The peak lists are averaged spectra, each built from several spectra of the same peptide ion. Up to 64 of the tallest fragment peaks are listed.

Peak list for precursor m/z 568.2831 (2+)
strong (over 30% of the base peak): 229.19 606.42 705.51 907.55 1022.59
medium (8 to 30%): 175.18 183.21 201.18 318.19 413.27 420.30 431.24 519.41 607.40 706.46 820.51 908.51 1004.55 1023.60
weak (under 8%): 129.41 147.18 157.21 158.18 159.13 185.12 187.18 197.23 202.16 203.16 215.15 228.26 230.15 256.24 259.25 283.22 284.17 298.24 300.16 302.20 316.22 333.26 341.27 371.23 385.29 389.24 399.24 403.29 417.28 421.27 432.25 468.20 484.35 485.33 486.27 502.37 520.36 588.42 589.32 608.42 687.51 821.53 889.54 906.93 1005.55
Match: IDSDVSVSGTR, probability 0.99
Modifications: none
Calculated monoisotopic mass: 1134.5517 Da
Share of listed intensity explained: 77%
Fragment annotation:
m/z 606.42: y6
m/z 907.55: y9
m/z 1022.59: y10
m/z 705.51: y7
m/z 229.19: b2
m/z 420.30: y4
m/z 201.18: a2
m/z 908.51: y9 isotope
m/z 519.41: y5
m/z 820.51: y8
m/z 607.40: y6 isotope
m/z 1023.60: y10 isotope
m/z 431.24: b4
m/z 706.46: y7 isotope
m/z 1004.55: y10-H2O
m/z 175.18: y1
m/z 413.27: b4-H2O
m/z 333.26: y3
m/z 157.21: y1-H2O
m/z 889.54: y9-H2O
m/z 821.53: y8 isotope
m/z 520.36: y5 isotope
m/z 298.24: b3-H2O
m/z 421.27: y4 isotope
m/z 588.42: y6-H2O
m/z 432.25: b4 isotope
m/z 687.51: y7-H2O
m/z 259.25: y2-NH3

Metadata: Sample: Zea mays. The fragments were produced by HCD. Fragment m/z values are accurate only to about 0.5.